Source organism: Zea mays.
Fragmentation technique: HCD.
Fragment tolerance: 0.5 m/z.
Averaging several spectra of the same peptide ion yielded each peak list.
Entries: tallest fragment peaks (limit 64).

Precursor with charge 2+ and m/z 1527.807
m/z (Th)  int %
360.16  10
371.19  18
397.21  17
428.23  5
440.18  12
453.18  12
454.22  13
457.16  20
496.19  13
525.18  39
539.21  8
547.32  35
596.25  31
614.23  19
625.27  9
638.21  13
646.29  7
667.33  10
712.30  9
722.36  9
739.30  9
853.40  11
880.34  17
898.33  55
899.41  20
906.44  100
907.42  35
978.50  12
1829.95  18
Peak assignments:
y5	547.32
y6	646.29
y8	906.44
y17	1829.95
b4	371.19
b7	614.23
b10	898.33
b6-H2O	525.18
b7-H2O	596.25
b10-H2O	880.34
b11-NH3	978.50
b10 isotope	899.41
y8 isotope	907.42
Shortlist: {"GELAATAVNAPMVPAEILSELAPYVSLAEK": 0.60}